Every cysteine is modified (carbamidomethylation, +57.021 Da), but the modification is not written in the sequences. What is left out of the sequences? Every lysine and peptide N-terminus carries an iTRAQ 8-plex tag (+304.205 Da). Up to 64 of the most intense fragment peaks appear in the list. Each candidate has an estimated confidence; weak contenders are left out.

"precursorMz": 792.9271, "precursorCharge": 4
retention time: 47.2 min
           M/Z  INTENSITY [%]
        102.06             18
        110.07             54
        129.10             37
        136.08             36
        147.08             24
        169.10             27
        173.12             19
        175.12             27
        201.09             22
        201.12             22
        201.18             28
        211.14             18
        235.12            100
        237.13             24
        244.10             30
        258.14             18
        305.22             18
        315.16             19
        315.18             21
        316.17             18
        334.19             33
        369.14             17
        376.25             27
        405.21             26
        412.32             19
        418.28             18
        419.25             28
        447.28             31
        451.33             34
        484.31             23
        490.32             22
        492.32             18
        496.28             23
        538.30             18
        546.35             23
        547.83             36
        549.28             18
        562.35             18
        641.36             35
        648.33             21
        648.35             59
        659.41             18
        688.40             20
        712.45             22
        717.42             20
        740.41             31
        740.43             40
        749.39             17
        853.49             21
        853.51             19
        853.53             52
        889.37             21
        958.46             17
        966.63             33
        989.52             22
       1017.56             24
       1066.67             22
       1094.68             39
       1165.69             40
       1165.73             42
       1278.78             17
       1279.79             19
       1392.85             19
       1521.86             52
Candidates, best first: {"AAHGVLLQALNEMQADAEAVLAPHVPAQ": "strong, 90%"}
Modifications: only the fixed ones
Monoisotopic mass: 3167.6704 Da
Mass error: +2.8 ppm
Matched intensity: 33%
Cleavages seen: 12 of 27
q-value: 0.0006
Observed mass: 3167.679 Da
Order taken from the database: A2-G4, L7-Q8, M13-A22, P23-V25, P26-A27
Fragment ions: imm. E at 102.06; imm. H at 110.07; y1 at 147.08; y2-NH3 at 201.09; y3 at 315.16; b1 at 376.25; b8++ at 547.83; b4 at 641.36; y6 at 648.35; b11-NH3++ at 688.40; b5 at 740.43; b6 at 853.51; a8 at 1066.67; b8 at 1094.68; b9 at 1165.69; b10 at 1278.78; b10 isotope at 1279.79; b11 at 1392.85; b12 at 1521.86

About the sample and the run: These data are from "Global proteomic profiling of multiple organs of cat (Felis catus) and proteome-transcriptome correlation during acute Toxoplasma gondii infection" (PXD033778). Taxonomy: Felis catus. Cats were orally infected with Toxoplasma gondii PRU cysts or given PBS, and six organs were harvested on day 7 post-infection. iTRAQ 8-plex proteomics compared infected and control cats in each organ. The peptides result from digestion with trypsin. Instrument for these spectra: TripleTOF 5600.